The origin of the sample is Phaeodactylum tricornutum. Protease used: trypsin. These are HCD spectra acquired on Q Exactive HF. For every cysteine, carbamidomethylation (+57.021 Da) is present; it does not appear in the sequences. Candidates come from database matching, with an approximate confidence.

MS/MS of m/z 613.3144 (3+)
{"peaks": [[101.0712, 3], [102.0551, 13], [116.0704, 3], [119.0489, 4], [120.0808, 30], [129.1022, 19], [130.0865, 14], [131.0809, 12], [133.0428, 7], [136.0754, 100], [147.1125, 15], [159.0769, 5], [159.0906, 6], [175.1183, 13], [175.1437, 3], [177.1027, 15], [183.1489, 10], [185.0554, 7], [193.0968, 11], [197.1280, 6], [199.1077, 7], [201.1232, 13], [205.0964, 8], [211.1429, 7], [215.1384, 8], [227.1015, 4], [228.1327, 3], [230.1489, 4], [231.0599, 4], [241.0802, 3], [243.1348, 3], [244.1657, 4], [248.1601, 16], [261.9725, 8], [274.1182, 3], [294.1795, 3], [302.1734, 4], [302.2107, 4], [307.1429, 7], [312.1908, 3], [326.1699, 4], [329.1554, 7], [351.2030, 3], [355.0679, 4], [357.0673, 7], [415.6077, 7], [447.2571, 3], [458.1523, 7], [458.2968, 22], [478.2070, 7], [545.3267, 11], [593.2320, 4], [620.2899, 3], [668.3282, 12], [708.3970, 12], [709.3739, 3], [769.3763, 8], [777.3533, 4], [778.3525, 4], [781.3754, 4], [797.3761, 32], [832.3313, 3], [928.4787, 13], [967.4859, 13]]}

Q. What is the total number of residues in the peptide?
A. The peptide has 16 residues.

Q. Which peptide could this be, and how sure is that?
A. DGRPIEELGYYSPITK
Chance of being right: 99%

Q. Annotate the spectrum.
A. {"102.06": "Imm-E", "116.07": "y2-NH3++", "129.10": "y1-H2O+", "130.09": "y1-NH3+", "136.08": "Imm-Y", "147.11": "y1+", "183.15": "internal PI-CO", "197.13": "internal IT-H2O", "205.10": "b4-NH3++", "211.14": "internal PI", "215.14": "internal IT", "230.15": "y2-H2O+", "243.13": "internal IE", "248.16": "y2+", "294.18": "internal PIT-H2O", "312.19": "internal PIT", "329.16": "b3+", "458.30": "y4+", "545.33": "y5+", "668.33": "b6+", "708.40": "y6+", "797.38": "b7+", "928.48": "y8+", "967.49": "b9+"}

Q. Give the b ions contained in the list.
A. b3, b6, b7 and b9.

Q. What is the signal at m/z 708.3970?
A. Peak at m/z 708.3970, assigned y6+: the last 6 residues (YSPITK), charge 1+.

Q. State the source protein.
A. Small ribosomal subunit protein bS16c (rps16, Q5D704), residues 29 to 44.

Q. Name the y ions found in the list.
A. y1, y2, y4, y5, y6 and y8.